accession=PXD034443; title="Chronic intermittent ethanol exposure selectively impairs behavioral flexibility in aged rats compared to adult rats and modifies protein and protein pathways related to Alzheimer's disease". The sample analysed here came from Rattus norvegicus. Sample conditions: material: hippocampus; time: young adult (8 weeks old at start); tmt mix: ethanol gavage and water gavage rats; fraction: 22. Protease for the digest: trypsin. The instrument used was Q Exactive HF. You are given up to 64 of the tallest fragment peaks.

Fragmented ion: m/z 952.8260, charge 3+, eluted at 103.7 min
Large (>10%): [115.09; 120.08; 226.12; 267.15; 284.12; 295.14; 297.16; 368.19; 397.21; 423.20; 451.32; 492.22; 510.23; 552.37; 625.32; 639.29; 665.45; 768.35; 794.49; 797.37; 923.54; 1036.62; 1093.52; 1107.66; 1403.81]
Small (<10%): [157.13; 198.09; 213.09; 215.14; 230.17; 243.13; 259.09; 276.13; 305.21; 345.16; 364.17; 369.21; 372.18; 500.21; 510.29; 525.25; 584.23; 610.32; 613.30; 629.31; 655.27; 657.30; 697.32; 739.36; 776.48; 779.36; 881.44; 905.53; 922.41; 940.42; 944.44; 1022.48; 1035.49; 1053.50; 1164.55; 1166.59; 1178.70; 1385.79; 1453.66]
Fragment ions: 451.32: y1 +K[TMTpro], 552.37: y2 +T, 665.45: y3 +L, 794.49: y4 +E, 923.54: y5 +E, 1036.62: y6 +L, 1107.66: y7 +A, 1178.70: y8 +A, 1403.81: y10 +PQ, 295.14: b2 +FF, 423.20: b3 +Q, 510.23: b4 +S, 657.30: b5 +F, 940.42: b8 +PDA, 1053.50: b9 +L, 1166.59: b10 +I, 1453.66: b13 +DGD, 776.48: y4-H2O, 905.53: y5-H2O, 1385.79: y10-H2O, 492.22: b4-H2O, 639.29: b5-H2O, 922.41: b8-H2O, 1035.49: b9-H2O, 267.15: a2, 629.31: a5, 213.09: int. PD, 215.14: int. LT, 226.12: int. PQ, 243.13: int. LE, 259.09: int. EE, 276.13: int. FQ, 284.12: int. PDA, 297.16: int. PQA, 368.19: int. PQAA, 372.18: int. LEE, 397.21: int. PDAL, 510.29: int. PDALI, 610.32: int. PQAALE, 625.32: int. PDALID, 120.08: immonium F, 305.21: intact tag
Top candidate: FFQSFPDALIDGDPQAALEELTK[TMTpro]
Conf.: 99%
Mods: a TMTpro tag on K23
Theoretical neutral mass: 2855.4554 Da
Precursor mass error: +0.3 ppm
Cleavages seen: 16 of 22
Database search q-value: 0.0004
Species: Rattus norvegicus
Residues the ladder does not order: P6-A8, D11-D13, P14-Q15